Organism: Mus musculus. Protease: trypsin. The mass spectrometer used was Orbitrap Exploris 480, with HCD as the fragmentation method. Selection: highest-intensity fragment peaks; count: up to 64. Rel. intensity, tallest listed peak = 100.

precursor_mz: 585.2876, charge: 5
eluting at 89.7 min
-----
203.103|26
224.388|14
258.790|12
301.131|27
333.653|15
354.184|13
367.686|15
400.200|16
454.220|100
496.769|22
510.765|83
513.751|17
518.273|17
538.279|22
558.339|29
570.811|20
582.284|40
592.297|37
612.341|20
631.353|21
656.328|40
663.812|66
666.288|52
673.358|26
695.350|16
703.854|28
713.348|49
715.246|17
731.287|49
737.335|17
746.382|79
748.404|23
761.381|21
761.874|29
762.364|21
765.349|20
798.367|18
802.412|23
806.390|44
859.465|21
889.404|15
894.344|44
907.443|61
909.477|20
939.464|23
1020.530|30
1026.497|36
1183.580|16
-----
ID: NHREEALGLYQWVYHSHEDAQLAR (confidence 99%)
Modified residues: none; Molecular formula: C129H188N40O39; Monoisotopic mass: 2921.3957 Da; Share of listed intensity explained: 58%; Bonds covered: 14 of 23; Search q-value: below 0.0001; Protein: Phosphatidylinositol 3,4,5-trisphosphate-dependent Rac exchanger 1 protein (Prex1, Q69ZK0); Precursor neutral mass: 2921.402 Da; Stretches of unproven order: N1-E5, L7-G8, A20-R24
Labelled peaks: YH internal = 301.131 | b5^2 = 333.653 | VYH internal = 400.200 | b8^2 = 454.220 | b9^2 = 510.765 | y9^2 = 513.751 | y5 = 558.339 | y10^2 = 582.284 | b10^2 = 592.297 | b11^2 = 656.328 | y11^2 = 663.812 | b5 = 666.288 | y6 = 673.358 | y12^2 = 713.348 | b6 = 737.335 | y7 = 802.412 | y13^2 = 806.390 | b8 = 907.443 | y8 = 939.464 | b9 = 1020.530 | y9 = 1026.497 | b10 = 1183.580
Likely also present: KDDEENYLDLFSHK (3+), giving y4 = 518.273 | y5 = 631.353 | b6 = 731.287 | y6 = 746.382 | y7 = 859.465 | b7 = 894.344